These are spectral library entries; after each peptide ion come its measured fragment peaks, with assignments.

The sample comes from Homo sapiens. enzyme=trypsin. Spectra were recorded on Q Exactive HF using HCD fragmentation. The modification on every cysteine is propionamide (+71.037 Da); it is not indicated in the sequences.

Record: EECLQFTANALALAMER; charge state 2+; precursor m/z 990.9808
[
(136.077) 39
(137.441) 37
(138.055) 390
(140.494) 34
(144.066) 66
(147.059) 214
(154.816) 92
(154.870) 40
(155.081) 40
(168.066) 96
(170.336) 41
(175.119) 136 y1
(186.076) 69
(186.273) 49
(192.339) 45
(197.129) 60
(199.181) 73
(201.123) 52
(201.814) 45
(204.087) 284
(227.177) 55
(241.081) 48 b2-H2O
(255.012) 47
(259.739) 53
(260.142) 60 int(CL-CO)
(274.091) 81
(288.136) 84 int(CL)
(310.104) 77
(328.115) 115
(395.052) 62
(395.194) 96
(415.130) 513 b3-H2O
(416.190) 69
(423.188) 294
(433.138) 261 b3
(435.203) 75 y3
(441.199) 65
(506.243) 226 y4
(528.219) 67 b4-H2O
(557.223) 72
(582.814) 81
(619.317) 261 y5
(690.364) 134 y6
(803.439) 82 y7
(988.522) 385 y9
(1059.559) 502 y10
(1146.082) 85
(1160.613) 999 y11
(1295.616) 98
(1307.685) 961 y12
(1435.739) 622 y13
(1549.814) 131
(1550.902) 81
]
Confidence in the match: 99%

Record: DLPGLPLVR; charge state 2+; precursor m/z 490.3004
[
(70.062) 22
(70.066) 900 immonium P
(72.081) 736 immonium V
(74.061) 42
(84.045) 125
(84.081) 140
(86.092) 24
(86.097) 999 immonium L/I
(87.056) 20
(87.080) 50
(88.040) 20 a1
(101.071) 54
(102.055) 48
(104.053) 113
(110.071) 39
(112.087) 35 immonium R-NH3
(115.087) 20
(120.081) 310
(127.086) 58 int(PG-CO)
(129.102) 207
(130.086) 40
(131.082) 29
(136.075) 178
(141.102) 33
(143.117) 42
(147.112) 63
(155.081) 561 int(PG)
(173.128) 31
(175.119) 309 y1
(183.112) 41
(183.149) 45 int(LP-CO)
(185.071) 35
(185.164) 119 int(LV-CO)
(199.180) 63
(201.123) 710 a2
(211.144) 51 int(LP)
(213.159) 33 int(LV)
(229.117) 71 b2
(240.171) 73
(242.665) 39 y4^2+
(266.957) 49
(268.164) 238 int(LPG)
(336.802) 32
(363.789) 207
(364.163) 43
(366.180) 35
(366.512) 34
(376.197) 29
(376.243) 597 y7^2+
(381.800) 242
(385.255) 36
(408.786) 90
(415.807) 19
(426.797) 134
(471.794) 153
(484.323) 696 y4
(500.287) 83
(523.730) 33
(539.757) 52
(548.763) 92
(579.323) 51
(597.409) 98 y5
(654.428) 307 y6
(751.480) 332 y7
]
Confidence in the match: 99%

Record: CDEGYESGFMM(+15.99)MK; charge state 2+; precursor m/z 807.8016
[
(126.055) 86
(127.087) 148
(129.102) 202 y1-H2O
(130.032) 180
(136.075) 331 immonium Y
(138.055) 222
(147.058) 474 a1
(147.113) 172 y1
(155.081) 147
(157.097) 153
(171.076) 147
(175.119) 345
(185.056) 84
(204.086) 161
(224.102) 237
(230.113) 128
(242.113) 169
(244.073) 136
(270.144) 198
(278.152) 78 y2
(281.123) 80
(290.080) 439 b2
(299.135) 84
(356.107) 149
(414.713) 227
(419.120) 298 b3
(423.221) 225
(425.185) 79 y3
(457.204) 88
(474.231) 716
(497.273) 145
(535.264) 267
(556.220) 158 y4
(639.325) 335
(644.331) 255
(696.317) 82 y6-CH4SO
(731.370) 280
(736.406) 214
(760.320) 150 y6
(768.368) 169
(783.351) 257 y7-CH4SO
(828.421) 999
(839.402) 190
(847.347) 378 y7
(885.438) 446
(897.336) 129
(912.387) 212 y8-CH4SO
(915.366) 220
(926.432) 422
(933.372) 164
(972.461) 285
(973.478) 202
(976.392) 270 y8
(997.477) 85
(1068.512) 84
(1069.524) 451
(1075.461) 162 y9-CH4SO
(1126.546) 392
(1132.474) 146 y10-CH4SO
(1133.478) 238
(1183.534) 134
(1196.479) 182 y10
(1262.526) 173
(1393.669) 81
]
Confidence in the match: 90%

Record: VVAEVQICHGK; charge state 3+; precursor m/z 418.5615
[
(87.101) 330
(101.072) 167 immonium Q
(102.056) 323 immonium E
(104.054) 101
(110.072) 323 immonium H
(112.088) 94
(115.087) 139
(120.081) 358
(129.103) 628 y1-H2O
(130.087) 172 y1-NH3
(136.076) 273
(142.123) 189
(143.118) 203
(147.113) 327 y1
(149.024) 209
(155.082) 169
(158.093) 105
(171.113) 250
(171.150) 999 a2
(173.093) 462
(175.120) 472
(183.113) 140
(186.124) 98 y2-H2O
(187.145) 493
(197.129) 151
(197.166) 123
(199.145) 238 b2
(201.088) 692
(201.124) 213
(204.135) 175 y2
(215.140) 257
(217.136) 111
(225.124) 95
(225.159) 92
(228.135) 243
(246.157) 256
(288.204) 120
(300.157) 231 int(VAE)
(312.114) 126
(333.189) 144
(341.192) 271 y3
(370.183) 137 y6-NH3^2+
(376.201) 102
(396.191) 345
(428.229) 192 y7^2+
(442.270) 104
(483.271) 125
(504.241) 112
(505.246) 195
(515.241) 405 y4
(519.268) 104 y9-H2O^2+
(554.307) 194
(606.330) 98
(617.331) 174
(618.331) 350
(619.333) 478
(628.325) 411 y5
(719.380) 185
(720.381) 273
(731.382) 94
(738.373) 107
(739.357) 270 y6-NH3
(756.385) 255 y6
(855.454) 268 y7
]
Confidence in the match: 99%